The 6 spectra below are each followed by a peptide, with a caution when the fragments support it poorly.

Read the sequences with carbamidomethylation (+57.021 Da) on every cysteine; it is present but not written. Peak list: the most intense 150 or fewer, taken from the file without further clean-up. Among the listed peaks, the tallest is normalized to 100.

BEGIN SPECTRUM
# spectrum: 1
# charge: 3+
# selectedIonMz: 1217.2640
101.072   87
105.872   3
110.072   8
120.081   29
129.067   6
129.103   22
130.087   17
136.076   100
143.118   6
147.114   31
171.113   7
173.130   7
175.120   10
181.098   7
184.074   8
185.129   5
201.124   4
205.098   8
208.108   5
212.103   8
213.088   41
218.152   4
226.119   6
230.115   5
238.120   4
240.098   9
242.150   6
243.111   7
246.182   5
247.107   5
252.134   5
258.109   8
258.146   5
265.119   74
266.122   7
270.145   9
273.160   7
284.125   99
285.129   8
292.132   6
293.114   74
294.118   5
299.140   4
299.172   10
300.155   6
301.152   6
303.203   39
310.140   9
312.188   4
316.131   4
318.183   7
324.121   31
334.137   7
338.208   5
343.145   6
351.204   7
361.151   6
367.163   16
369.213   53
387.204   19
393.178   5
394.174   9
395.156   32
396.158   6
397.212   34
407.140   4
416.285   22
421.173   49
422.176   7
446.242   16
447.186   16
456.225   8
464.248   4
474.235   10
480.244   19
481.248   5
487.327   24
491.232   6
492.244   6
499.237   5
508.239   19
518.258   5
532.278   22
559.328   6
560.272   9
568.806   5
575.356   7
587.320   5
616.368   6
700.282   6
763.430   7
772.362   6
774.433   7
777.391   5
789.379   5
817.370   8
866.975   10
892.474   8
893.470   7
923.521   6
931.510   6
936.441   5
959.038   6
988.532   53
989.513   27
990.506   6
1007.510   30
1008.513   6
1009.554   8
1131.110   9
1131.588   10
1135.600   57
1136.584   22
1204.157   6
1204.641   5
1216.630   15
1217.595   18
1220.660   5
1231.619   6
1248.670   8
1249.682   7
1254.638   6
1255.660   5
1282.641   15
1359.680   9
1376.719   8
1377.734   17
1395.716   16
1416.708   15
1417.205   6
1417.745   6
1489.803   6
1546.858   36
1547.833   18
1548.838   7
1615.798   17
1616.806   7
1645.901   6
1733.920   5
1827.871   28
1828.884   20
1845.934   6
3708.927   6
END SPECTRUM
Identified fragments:
| m/z | ion |
|---|---|
| 101.072 | imm Q |
| 120.081 | imm F |
| 129.103 | y1-H2O+ |
| 130.087 | y1-NH3+ |
| 136.076 | imm Y |
| 143.118 | int. GI-CO |
| 147.114 | y1+ |
| 171.113 | int. GI |
| 173.130 | int. LS-CO |
| 185.129 | int. AI |
| 201.124 | int. LS |
| 205.098 | int. FG |
| 213.088 | int. PD |
| 226.119 | int. QP |
| 230.115 | int. EQ-CO |
| 240.098 | int. EQ-H2O |
| 242.150 | int. IQ |
| 246.182 | y2+ |
| 258.109 | int. EQ |
| 265.119 | a2+ |
| 266.122 | a2+ isotope |
| 284.125 | int. PDA |
| 285.129 | int. PDA isotope |
| 293.114 | b2+ |
| 294.118 | b2+ isotope |
| 299.172 | int. GIQ |
| 300.155 | int. DAI |
| 303.203 | y3+ |
| 393.178 | a3+ |
| 416.285 | y4+ |
| 421.173 | b3+ |
| 422.176 | b3+ isotope |
| 487.327 | y5+ |
| 560.272 | int. PDAIY |
| 616.368 | y6+ |
| 763.430 | y7+ |
| 789.379 | a7+ |
| 817.370 | b7+ |
| 866.975 | y16++ |
| 892.474 | y8+ |
| 893.470 | y8+ isotope |
| 923.521 | y17++ |
| 959.038 | y18++ |
| 989.513 | y9-H2O+ |
| 1007.510 | y9+ |
| 1008.513 | y9+ isotope |
| 1009.554 | y19++ |
| 1131.110 | y22++ |
| 1135.600 | y10+ |
| 1204.641 | y23++ |
| 1248.670 | y11+ |
| 1249.682 | y11+ isotope |
| 1376.719 | y12+ |
| 1377.734 | y12+ isotope |
| 1416.708 | y26++ |
| 1417.205 | y26++ isotope |
| 1489.803 | y13+ |
| 1546.858 | y14+ |
| 1645.901 | y15+ |
Candidate: YEQPDAIYCTFGGQ[+0.9840]TALSVGIQLKDEFEALGVK isolated at M+1 (85%); else none of these (15%)
Elemental formula: C164H250N38O54S | Monoisotopic mass: 3647.7705 Da | Cleavages seen: 24 of 32

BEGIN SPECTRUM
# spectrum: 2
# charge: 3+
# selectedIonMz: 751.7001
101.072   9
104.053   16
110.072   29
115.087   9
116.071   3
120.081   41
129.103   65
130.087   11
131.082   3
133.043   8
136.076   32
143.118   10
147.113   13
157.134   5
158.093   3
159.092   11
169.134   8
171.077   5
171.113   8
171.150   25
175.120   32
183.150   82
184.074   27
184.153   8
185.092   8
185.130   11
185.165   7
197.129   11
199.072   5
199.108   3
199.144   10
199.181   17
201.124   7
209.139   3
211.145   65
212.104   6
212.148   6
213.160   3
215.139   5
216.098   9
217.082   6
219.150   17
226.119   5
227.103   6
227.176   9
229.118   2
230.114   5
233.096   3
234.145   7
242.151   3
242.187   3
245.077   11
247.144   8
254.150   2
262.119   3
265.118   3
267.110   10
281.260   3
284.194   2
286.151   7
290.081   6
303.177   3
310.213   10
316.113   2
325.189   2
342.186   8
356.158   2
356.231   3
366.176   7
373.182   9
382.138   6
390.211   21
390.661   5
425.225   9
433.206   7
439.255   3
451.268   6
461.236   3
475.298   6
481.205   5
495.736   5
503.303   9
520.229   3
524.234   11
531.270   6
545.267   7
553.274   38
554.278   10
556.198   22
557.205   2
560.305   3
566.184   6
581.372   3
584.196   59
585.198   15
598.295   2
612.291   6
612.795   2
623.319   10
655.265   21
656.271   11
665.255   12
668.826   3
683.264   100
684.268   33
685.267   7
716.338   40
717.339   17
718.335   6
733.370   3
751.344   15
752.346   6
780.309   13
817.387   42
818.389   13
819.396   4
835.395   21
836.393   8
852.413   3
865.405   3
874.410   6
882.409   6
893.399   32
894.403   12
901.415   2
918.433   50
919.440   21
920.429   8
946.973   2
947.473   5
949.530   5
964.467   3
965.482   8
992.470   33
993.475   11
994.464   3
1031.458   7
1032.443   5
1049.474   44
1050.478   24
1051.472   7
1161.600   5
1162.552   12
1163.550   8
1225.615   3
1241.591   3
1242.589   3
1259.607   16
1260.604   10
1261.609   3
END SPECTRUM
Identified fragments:
| m/z | ion |
|---|---|
| 101.072 | imm Q |
| 104.053 | imm M |
| 110.072 | imm H |
| 136.076 | imm Y |
| 158.093 | y1-NH3+ |
| 169.134 | int. VP-CO |
| 175.120 | y1+ |
| 183.150 | int. PI-CO |
| 184.153 | int. PI-CO isotope |
| 185.165 | int. IV-CO |
| 197.129 | int. VP |
| 211.145 | int. PI |
| 212.148 | int. PI isotope |
| 213.160 | int. IV |
| 216.098 | int. SQ |
| 217.082 | int. DE-CO |
| 233.096 | int. MT |
| 245.077 | int. DE |
| 265.118 | int. TY |
| 267.110 | int. EH |
| 286.151 | y2-NH3+ |
| 303.177 | y2+ |
| 310.213 | int. VPI |
| 342.186 | int. PLM |
| 366.176 | int. EHV |
| 373.182 | y3-NH3+ |
| 382.138 | int. DEH |
| 390.211 | y3+ |
| 390.661 | b7++ |
| 481.205 | int. DEHV |
| 545.267 | b10++ |
| 553.274 | y4+ |
| 554.278 | y4+ isotope |
| 556.198 | a5+ |
| 557.205 | a5+ isotope |
| 566.184 | b5-H2O+ |
| 584.196 | b5+ |
| 585.198 | b5+ isotope |
| 655.265 | a6+ |
| 656.271 | a6+ isotope |
| 665.255 | b6-H2O+ |
| 683.264 | b6+ |
| 684.268 | b6+ isotope |
| 685.267 | b6+ 2nd isotope |
| 716.338 | y5+ |
| 717.339 | y5+ isotope |
| 780.309 | b7+ |
| 817.387 | y6+ |
| 818.389 | y6+ isotope |
| 819.396 | y6+ 2nd isotope |
| 865.405 | a8+ |
| 893.399 | b8+ |
| 894.403 | b8+ isotope |
| 901.415 | y7-NH3+ |
| 918.433 | y7+ |
| 919.440 | y7+ isotope |
| 992.470 | b9+ |
| 993.475 | b9+ isotope |
| 1031.458 | y8-H2O+ |
| 1032.443 | y8-NH3+ |
| 1049.474 | y8+ |
| 1050.478 | y8+ isotope |
| 1051.472 | y8+ 2nd isotope |
| 1162.552 | y9+ |
| 1163.550 | y9+ isotope |
| 1241.591 | y10-H2O+ |
| 1242.589 | y10-H2O+ isotope |
| 1259.607 | y10+ |
| 1260.604 | y10+ isotope |
| 1261.609 | y10+ 2nd isotope |
Candidate: SDDEHVPIVPLMTTYYSQR isolated at M+2 (99%)
Elemental formula: C99H151N25O33S | Monoisotopic mass: 2250.0627 Da | Cleavages seen: 14 of 18

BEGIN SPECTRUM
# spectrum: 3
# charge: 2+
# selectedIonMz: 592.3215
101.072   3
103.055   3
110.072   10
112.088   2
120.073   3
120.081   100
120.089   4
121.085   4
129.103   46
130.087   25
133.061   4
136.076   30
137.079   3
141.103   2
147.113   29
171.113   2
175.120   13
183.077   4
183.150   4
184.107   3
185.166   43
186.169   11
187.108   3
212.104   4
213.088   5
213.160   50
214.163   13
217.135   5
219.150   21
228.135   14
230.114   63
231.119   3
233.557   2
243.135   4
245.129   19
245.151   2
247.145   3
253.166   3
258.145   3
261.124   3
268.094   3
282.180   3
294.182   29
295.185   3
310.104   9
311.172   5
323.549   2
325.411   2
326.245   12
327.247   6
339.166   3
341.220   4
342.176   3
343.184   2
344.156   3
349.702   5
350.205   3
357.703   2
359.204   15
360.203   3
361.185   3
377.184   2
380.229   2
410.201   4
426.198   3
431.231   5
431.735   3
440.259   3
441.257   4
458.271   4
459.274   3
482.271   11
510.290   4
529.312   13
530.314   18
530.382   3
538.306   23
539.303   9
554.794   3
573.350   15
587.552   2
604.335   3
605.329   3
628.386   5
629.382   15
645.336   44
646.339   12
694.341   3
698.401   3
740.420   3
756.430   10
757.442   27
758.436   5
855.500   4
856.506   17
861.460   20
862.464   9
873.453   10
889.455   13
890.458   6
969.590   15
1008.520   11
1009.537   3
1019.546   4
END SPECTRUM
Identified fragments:
| m/z | ion |
|---|---|
| 112.088 | imm R-NH3 |
| 120.081 | imm F |
| 121.085 | imm F isotope |
| 129.103 | y1-H2O+ |
| 130.087 | y1-NH3+ |
| 136.076 | imm Y |
| 137.079 | imm Y isotope |
| 147.113 | y1+ |
| 261.124 | b2+ |
| 294.182 | y2+ |
| 295.185 | y2+ isotope |
| 441.257 | y3+ |
| 482.271 | int. PIRD |
| 510.290 | y8++ |
| 530.314 | b4+ |
| 538.306 | y4+ |
| 645.336 | b5+ |
| 646.339 | b5+ isotope |
| 861.460 | a7+ |
| 862.464 | a7+ isotope |
| 889.455 | b7+ |
| 890.458 | b7+ isotope |
Candidate: YPIRDPFFK isolated at M+1 (99%)
Elemental formula: C59H83N13O13 | Monoisotopic mass: 1181.6233 Da | Cleavages seen: 7 of 8

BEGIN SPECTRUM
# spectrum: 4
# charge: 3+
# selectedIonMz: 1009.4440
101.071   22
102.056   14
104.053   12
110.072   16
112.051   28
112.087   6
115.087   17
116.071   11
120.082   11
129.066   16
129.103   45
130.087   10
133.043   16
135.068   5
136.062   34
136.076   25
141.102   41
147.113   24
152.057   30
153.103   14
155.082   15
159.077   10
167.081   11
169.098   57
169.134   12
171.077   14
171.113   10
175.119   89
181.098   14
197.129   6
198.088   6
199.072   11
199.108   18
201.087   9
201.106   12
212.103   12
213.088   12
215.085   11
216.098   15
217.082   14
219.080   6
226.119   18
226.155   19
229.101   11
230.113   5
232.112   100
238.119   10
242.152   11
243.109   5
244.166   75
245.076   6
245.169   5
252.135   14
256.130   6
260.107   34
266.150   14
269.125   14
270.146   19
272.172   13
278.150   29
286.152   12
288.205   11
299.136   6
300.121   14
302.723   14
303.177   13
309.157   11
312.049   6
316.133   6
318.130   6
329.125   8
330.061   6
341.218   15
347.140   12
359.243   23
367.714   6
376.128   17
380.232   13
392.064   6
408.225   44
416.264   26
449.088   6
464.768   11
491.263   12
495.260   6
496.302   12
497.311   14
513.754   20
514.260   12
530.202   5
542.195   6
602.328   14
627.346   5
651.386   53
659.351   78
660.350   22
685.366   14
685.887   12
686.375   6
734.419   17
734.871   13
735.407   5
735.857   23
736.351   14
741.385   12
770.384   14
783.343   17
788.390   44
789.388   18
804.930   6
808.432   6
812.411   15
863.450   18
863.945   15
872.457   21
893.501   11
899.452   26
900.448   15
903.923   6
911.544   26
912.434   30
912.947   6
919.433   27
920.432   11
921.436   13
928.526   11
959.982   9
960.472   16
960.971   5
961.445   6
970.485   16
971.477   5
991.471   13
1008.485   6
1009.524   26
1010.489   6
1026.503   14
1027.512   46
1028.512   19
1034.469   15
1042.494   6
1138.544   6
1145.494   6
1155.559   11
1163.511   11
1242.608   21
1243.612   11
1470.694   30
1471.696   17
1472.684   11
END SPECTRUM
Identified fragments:
| m/z | ion |
|---|---|
| 101.071 | imm Q |
| 102.056 | imm E |
| 104.053 | imm M |
| 110.072 | imm H |
| 112.087 | imm R-NH3 |
| 133.043 | a1+ |
| 175.119 | y1+ |
| 198.088 | int. GAS-H2O |
| 212.103 | int. TGA-H2O |
| 216.098 | int. GAS |
| 230.113 | int. TGA |
| 232.112 | a2+ |
| 260.107 | b2+ |
| 288.205 | y2+ |
| 300.121 | int. SET-H2O |
| 316.133 | int. PMS |
| 318.130 | int. SET |
| 329.125 | b3-H2O+ |
| 347.140 | b3+ |
| 359.243 | y3+ |
| 496.302 | y4+ |
| 627.346 | y5+ |
| 735.857 | y14++ |
| 741.385 | y6+ |
| 812.411 | y7+ |
| 899.452 | y8+ |
| 900.448 | y8+ isotope |
| 970.485 | y9+ |
| 1027.512 | y10+ |
| 1028.512 | y10+ isotope |
| 1042.494 | y21++ |
| 1138.544 | y11-NH3+ |
| 1155.559 | y11+ |
| 1242.608 | y12+ |
| 1243.612 | y12+ isotope |
| 1470.694 | y14+ |
| 1471.696 | y14+ isotope |
Candidate: CVSETAQS[+79.9663]PVTGASTPMSQGASANMHALR (50%); else CVSETAQSPVTGAST[+79.9663]PMSQGASANMHALR (20%); else CVSET[+79.9663]AQSPVTGASTPMSQGASANMHALR (15%); else CVSETAQSPVTGAS[+79.9663]TPMSQGASANMHALR (10%)
These differ only in where the modification sits.

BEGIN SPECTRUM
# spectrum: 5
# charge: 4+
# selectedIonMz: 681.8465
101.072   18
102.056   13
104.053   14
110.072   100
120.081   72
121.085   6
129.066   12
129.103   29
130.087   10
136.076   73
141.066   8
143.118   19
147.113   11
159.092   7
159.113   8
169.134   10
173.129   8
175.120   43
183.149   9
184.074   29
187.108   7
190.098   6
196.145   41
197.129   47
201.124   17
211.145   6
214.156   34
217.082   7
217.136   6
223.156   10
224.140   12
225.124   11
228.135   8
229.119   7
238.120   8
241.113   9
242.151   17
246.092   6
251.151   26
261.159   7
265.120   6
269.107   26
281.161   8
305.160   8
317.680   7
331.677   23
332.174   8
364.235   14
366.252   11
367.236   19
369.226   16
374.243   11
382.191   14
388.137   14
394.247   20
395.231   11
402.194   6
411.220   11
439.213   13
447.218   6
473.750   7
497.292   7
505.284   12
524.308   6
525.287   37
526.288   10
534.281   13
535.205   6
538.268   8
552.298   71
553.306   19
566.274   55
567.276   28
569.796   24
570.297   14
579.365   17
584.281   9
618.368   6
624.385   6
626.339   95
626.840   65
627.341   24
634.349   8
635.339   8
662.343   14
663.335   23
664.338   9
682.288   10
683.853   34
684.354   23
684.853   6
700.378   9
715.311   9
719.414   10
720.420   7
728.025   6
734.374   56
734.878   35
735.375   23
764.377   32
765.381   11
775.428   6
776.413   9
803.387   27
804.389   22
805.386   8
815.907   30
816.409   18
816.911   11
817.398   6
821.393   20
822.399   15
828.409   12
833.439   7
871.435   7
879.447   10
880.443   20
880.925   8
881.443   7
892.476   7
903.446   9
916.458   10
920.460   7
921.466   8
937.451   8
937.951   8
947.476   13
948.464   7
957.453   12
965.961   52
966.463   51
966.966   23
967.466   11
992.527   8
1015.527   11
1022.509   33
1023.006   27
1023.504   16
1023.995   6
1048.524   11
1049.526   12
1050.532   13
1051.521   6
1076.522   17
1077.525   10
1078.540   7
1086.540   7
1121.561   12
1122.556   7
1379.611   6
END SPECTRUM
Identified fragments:
| m/z | ion |
|---|---|
| 101.072 | a1+ |
| 102.056 | imm E |
| 104.053 | imm M |
| 110.072 | imm H |
| 120.081 | imm F |
| 121.085 | imm F isotope |
| 136.076 | imm Y |
| 175.120 | y1+ |
| 201.124 | int. DL-CO |
| 214.156 | a2+ |
| 217.082 | int. TD |
| 223.156 | int. HL-CO |
| 224.140 | b2-H2O+ |
| 225.124 | b2-NH3+ |
| 229.119 | int. DL |
| 241.113 | int. MH-CO |
| 242.151 | b2+ |
| 251.151 | int. HL |
| 265.120 | int. YT |
| 269.107 | int. MH |
| 281.161 | b3-H2O+ |
| 305.160 | y2-NH3+ |
| 331.677 | b6-H2O++ |
| 382.191 | int. IMH |
| 394.247 | b4-H2O+ |
| 395.231 | b4-NH3+ |
| 439.213 | int. GIMH |
| 473.750 | b9-H2O++ |
| 525.287 | b5-H2O+ |
| 526.288 | b5-H2O+ isotope |
| 534.281 | y8++ |
| 538.268 | b10-H2O++ |
| 552.298 | y4+ |
| 553.306 | y4+ isotope |
| 569.796 | y9++ |
| 570.297 | y9++ isotope |
| 626.339 | y10++ |
| 626.840 | y10++ isotope |
| 627.341 | y10++ 2nd isotope |
| 662.343 | b6-H2O+ |
| 663.335 | b6-NH3+ |
| 664.338 | b6-NH3+ isotope |
| 683.853 | y11++ |
| 684.354 | y11++ isotope |
| 684.853 | y11++ 2nd isotope |
| 734.374 | y12++ |
| 734.878 | y12++ isotope |
| 735.375 | y12++ 2nd isotope |
| 764.377 | y6+ |
| 765.381 | y6+ isotope |
| 775.428 | b7-H2O+ |
| 776.413 | b7-NH3+ |
| 815.907 | y13++ |
| 816.409 | y13++ isotope |
| 816.911 | y13++ 2nd isotope |
| 833.439 | b8-NH3+ |
| 871.435 | y14-H2O++ |
| 903.446 | y7-NH3+ |
| 937.451 | y15++ |
| 937.951 | y15++ isotope |
| 947.476 | b9-NH3+ |
| 957.453 | y16-NH3++ |
| 965.961 | y16++ |
| 966.463 | y16++ isotope |
| 966.966 | y16++ 2nd isotope |
| 967.466 | y16++ 3rd isotope |
| 1022.509 | y17++ |
| 1023.006 | y17++ isotope |
| 1023.504 | y17++ 2nd isotope |
| 1049.526 | y8-H2O+ |
| 1050.532 | y8-NH3+ |
| 1076.522 | b10-NH3+ |
| 1077.525 | b10-NH3+ isotope |
| 1086.540 | b19++ |
| 1121.561 | y9-NH3+ |
| 1122.556 | y9-NH3+ isotope |
Candidate: QLGIMHLGNEYTDLAFRPDVMFR isolated at M+1 (99%)
Elemental formula: C122H187N33O34S2 | Monoisotopic mass: 2722.3360 Da | Cleavages seen: 13 of 22

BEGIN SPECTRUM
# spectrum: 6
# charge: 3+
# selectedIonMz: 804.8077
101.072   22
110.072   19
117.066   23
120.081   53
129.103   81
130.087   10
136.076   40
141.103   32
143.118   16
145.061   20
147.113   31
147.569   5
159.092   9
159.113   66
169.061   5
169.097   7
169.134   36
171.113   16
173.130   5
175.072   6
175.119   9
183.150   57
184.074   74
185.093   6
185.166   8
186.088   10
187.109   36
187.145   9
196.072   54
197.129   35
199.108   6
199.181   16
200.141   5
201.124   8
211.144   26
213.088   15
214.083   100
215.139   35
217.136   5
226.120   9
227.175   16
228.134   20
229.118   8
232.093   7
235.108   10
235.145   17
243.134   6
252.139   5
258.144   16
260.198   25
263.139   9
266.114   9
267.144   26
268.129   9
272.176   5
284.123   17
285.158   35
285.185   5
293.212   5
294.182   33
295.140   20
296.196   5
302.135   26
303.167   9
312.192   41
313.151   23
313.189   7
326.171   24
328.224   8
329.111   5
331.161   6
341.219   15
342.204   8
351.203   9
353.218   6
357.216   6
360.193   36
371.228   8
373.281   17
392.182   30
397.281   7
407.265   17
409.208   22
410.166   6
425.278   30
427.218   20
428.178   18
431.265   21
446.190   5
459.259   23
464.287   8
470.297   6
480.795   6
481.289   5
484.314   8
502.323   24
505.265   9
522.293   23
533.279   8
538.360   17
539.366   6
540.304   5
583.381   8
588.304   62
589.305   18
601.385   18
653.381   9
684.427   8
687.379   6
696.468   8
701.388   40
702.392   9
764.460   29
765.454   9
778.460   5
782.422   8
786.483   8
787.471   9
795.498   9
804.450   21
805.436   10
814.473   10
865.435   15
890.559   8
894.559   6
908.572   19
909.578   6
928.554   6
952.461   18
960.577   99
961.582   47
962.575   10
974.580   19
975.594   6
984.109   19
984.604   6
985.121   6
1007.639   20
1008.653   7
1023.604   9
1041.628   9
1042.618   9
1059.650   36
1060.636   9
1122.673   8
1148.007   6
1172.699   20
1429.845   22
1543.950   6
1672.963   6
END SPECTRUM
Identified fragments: none
Candidate: no peptide assigned

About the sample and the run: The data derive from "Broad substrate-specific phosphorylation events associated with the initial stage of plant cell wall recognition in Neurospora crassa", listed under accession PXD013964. Sample from Neurospora crassa. The proteins had been digested by trypsin. Acquisition was done on Q Exactive.